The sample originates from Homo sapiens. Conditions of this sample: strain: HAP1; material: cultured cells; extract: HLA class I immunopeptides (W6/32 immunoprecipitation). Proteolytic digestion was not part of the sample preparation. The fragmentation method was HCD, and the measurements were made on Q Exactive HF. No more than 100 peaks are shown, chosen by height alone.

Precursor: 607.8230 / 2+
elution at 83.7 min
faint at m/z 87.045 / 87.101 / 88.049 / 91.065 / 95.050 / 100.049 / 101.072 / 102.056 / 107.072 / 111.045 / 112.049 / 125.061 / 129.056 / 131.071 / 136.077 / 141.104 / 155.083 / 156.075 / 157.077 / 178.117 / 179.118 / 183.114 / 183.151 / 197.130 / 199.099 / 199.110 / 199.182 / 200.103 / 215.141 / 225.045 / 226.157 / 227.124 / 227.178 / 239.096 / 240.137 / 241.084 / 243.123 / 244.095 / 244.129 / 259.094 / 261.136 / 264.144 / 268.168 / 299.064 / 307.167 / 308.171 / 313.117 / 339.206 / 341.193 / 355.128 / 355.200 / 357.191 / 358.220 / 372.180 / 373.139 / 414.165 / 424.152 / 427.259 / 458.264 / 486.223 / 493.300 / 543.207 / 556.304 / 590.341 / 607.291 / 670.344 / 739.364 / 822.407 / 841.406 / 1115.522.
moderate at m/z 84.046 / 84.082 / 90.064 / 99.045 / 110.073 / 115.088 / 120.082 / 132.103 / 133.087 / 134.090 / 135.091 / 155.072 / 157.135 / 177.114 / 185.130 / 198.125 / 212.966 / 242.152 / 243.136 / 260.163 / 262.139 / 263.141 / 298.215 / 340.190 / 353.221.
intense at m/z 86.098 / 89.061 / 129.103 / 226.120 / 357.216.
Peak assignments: 84.046 [immonium E-H2O]; 86.098 [immonium L/I]; 87.101 [immonium L/I iso1]; 101.072 [immonium Q]; 102.056 [immonium E]; 132.103 [y1]; 157.135 [a2]; 185.130 [b2]; 242.152 [y2-H2O]; 243.136 [y2-NH3]; 260.163 [y2]; 298.215 [b3]; 339.206 [y3-H2O]; 340.190 [y3-NH3]; 341.193 [y3-NH3 iso1]; 355.128 [int(EEN-H2O)]; 357.216 [y3]; 358.220 [y3 iso1]; 372.180 [int(LEE)]; 373.139 [int(EEN)]; 427.259 [b4]; 458.264 [y4]; 486.223 [int(LEEN)]; 556.304 [b5]; 670.344 [b6]; 739.364 [b7-H2O]; 841.406 [b8-NH3]
Sequence: ALLEENSTPQL
Estimated probability: 99%
Theoretical neutral mass: 1213.6190 Da | Mass error: +10.2 ppm | Intensity explained: 41% | Bond coverage: 9 of 10 | Precursor neutral mass: 1213.631 Da | Residues the ladder does not order: A1-L2